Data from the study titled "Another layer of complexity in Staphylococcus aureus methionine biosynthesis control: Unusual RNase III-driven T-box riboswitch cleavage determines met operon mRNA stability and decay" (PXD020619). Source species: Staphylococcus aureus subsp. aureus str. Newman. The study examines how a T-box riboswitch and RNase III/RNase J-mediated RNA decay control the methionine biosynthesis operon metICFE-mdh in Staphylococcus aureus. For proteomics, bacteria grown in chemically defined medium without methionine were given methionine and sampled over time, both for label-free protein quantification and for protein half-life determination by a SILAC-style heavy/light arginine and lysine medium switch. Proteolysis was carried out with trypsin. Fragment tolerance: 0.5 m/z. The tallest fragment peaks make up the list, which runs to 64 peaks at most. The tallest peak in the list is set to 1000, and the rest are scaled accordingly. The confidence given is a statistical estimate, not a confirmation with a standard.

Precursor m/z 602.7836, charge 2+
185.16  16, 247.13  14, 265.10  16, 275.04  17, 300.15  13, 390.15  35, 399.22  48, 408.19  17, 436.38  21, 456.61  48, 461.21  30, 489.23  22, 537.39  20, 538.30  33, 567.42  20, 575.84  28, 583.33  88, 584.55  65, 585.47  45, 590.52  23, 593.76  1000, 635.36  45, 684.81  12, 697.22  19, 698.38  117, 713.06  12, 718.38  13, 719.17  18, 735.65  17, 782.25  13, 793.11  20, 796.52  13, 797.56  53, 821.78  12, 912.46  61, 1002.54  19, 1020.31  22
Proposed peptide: EYDVDFK[+8.0142]DR[+10.0083]
Est. probability: 99%
Modified residues: a heavy SILAC label on K7 and a heavy SILAC label on R9
Elemental formula: C40[13C]12H75N7[15N]6O19
Calculated mass: 1203.5527 Da
Precursor error: -0.0 ppm
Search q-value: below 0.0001
Source protein: Foldase protein PrsA (prsA, A6QI23)
Protein positions: 282-290
Organism: Staphylococcus aureus
Order not fixed by the main ion series: none
Marked peaks: 185.16 is y1, 300.15 is y2, 436.38 is y3, 583.33 is y4, 698.38 is y5, 797.56 is y6, 399.22 is y6^2+, 912.46 is y7, 538.30 is y8^2+, 408.19 is b3, 1020.31 is b8, 390.15 is b3-18, 489.23 is b4-18, 265.10 is a2, 593.76 is prec-18^2+